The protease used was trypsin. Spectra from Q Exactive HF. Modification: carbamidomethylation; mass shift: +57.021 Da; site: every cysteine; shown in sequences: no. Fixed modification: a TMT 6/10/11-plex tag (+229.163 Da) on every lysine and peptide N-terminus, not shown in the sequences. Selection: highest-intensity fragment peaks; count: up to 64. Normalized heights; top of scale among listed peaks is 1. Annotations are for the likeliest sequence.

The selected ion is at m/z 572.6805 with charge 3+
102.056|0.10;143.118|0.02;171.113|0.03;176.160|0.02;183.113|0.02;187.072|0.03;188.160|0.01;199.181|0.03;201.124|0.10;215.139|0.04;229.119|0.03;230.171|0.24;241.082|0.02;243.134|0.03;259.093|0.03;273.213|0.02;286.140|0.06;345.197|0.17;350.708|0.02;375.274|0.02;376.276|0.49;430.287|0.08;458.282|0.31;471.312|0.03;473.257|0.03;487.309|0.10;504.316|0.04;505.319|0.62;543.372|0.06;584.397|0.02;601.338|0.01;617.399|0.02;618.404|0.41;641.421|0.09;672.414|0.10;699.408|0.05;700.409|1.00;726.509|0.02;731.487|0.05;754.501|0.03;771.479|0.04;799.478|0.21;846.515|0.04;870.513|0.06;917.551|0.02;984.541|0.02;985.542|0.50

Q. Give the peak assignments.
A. 700.409 [b4] | 505.319 [y2] | 985.542 [b7] | 376.276 [y1] | 618.404 [y3] | 458.282 [b2] | 230.171 [tag ion] | 799.478 [b5] | 345.197 [b1] | 672.414 [a4] | 487.309 [y2-H2O] | 102.056 [immonium E] | 201.124 [EV-CO internal] | 430.287 [a2] | 286.140 [VAD internal] | 543.372 [a3] | 870.513 [b6] | 731.487 [y4] | 215.139 [LE-CO internal] | 846.515 [y5] | 771.479 [a5] | 171.113 [VA internal] | 229.119 [EV internal] | 187.072 [AD internal] | 243.134 [LE internal] | 143.118 [VA-CO internal] | 917.551 [y6]

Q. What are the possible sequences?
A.
1) DLLEVADILEK, probability 0.99

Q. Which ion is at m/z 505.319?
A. m/z 505.319 is due to y2, that is, the last 2 residues (EK), charge 1+.

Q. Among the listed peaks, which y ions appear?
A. y1, y2, y3, y4, y5 and y6.

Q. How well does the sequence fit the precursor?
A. Using the theoretical m/z of 572.6780, one obtains an error of +4.3 ppm.

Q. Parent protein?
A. GrpE protein homolog 1, mitochondrial (Grpel1, Q99LP6), residues 110 to 120.